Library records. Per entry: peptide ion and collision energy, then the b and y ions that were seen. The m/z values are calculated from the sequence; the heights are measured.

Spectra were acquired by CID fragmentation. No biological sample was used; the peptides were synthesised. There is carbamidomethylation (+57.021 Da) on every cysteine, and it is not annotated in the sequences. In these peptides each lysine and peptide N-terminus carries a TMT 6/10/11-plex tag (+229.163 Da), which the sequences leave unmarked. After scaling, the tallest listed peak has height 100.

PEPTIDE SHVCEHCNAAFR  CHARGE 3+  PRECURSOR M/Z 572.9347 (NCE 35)
175.1190(13) = y1
227.6342(1) = b2(2+)
232.6344(3) = y4(2+)
277.1684(4) = b3(2+)
289.6559(5) = y5(2+)
317.2022(3) = b1
322.1874(5) = y2
357.1837(21) = b4(2+)
369.6712(2) = y6(2+)
393.2245(17) = y3
421.7050(12) = b5(2+)
438.2007(43) = y7(2+)
454.2611(48) = b2
464.2616(23) = y4
490.2345(44) = b6(2+)
553.3296(56) = b3
578.3045(22) = y5
582.7373(5) = y9(2+)
627.2713(14) = b8(2+)
632.2715(19) = y10(2+)
662.7899(18) = b9(2+)
698.3084(37) = b10(2+)
700.8010(8) = y11(2+)
713.3602(17) = b4
738.3351(100) = y6
771.8426(24) = b11(2+)
842.4028(54) = b5
875.3941(16) = y7
979.4617(1) = b6
1004.4366(21) = y8
1164.4673(5) = y9

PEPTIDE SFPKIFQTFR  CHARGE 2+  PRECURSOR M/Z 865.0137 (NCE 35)
317.2022(29) = b1
322.1874(3) = y2
406.2267(2) = y6(2+)
423.2350(7) = y3
464.2707(27) = b2
516.3363(6) = b5(2+)
551.2936(7) = y4
561.3234(2) = b3
584.8557(2) = y7(2+)
589.8705(10) = b6(2+)
633.3820(54) = y8(2+)
653.8998(23) = b7(2+)
698.3621(26) = y5
704.4236(27) = b8(2+)
706.9162(69) = y9(2+)
777.9579(51) = b9(2+)
811.4461(92) = y6
918.5813(18) = b4
1031.6654(17) = b5
1168.7040(7) = y7
1178.7338(11) = b6
1265.7567(100) = y8
1306.7924(16) = b7
1407.8401(6) = b8
1412.8252(40) = y9
1554.9084(30) = b9

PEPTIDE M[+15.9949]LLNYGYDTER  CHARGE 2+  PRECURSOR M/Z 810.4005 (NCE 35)
304.1616(4) = y2
377.2056(14) = b1
405.2092(100) = y3
490.2897(10) = b2
520.2361(7) = y4
603.3737(16) = b3
622.3013(1) = y10(2+)
683.2995(4) = y5
717.4167(18) = b4
740.3210(22) = y6
880.4800(12) = b5
903.3843(18) = y7
937.5015(9) = b6
1017.4272(33) = y8
1100.5648(13) = b7
1130.5112(28) = y9
1215.5917(60) = b8
1243.5953(31) = y10
1316.6394(4) = b9
1445.6820(21) = b10